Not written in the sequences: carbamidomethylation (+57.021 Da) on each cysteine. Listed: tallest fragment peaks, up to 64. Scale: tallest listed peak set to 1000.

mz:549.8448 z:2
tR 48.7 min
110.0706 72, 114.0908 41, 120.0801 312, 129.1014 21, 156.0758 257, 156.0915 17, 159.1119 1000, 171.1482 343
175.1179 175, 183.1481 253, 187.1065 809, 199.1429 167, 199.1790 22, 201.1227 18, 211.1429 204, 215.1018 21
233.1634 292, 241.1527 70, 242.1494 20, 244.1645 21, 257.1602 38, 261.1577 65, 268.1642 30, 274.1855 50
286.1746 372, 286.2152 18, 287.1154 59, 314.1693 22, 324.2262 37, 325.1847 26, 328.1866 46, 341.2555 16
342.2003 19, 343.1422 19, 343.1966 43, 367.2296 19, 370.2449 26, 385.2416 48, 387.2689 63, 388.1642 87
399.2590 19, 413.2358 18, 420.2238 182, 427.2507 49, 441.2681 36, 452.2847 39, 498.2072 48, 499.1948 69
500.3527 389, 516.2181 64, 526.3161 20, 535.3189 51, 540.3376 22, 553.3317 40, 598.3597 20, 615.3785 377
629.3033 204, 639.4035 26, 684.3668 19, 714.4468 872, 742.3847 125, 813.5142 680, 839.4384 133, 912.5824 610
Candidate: SVVVVDLIVR
Conf.: 0.99
PTMs: none | Error: -5.3 ppm | Matched intensity: 67% | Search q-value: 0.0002
Peak assignments:
* 159.1119 = a2
* 714.4468 = y6
* 187.1065 = b2
* 813.5142 = y7
* 912.5824 = y8
* 500.3527 = y4
* 615.3785 = y5
* 286.1746 = b3
* 171.1482 = int VV-CO
* 175.1179 = y1
* 199.1429 = int VV
* 387.2689 = y3
* 274.1855 = y2
* 427.2507 = int VVDL
* 385.2416 = b4
* 328.1866 = int VDL
* 257.1602 = y2-NH3
* 441.2681 = int VDLI
* 268.1642 = b3-H2O
* 370.2449 = y3-NH3
* 314.1693 = int VVD
* 215.1018 = int VD
* 367.2296 = b4-H2O
* 342.2003 = int DLI
* 413.2358 = int VVVD

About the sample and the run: Protease: trypsin. The instrument was Orbitrap Exploris 480, and the fragmentation method was HCD.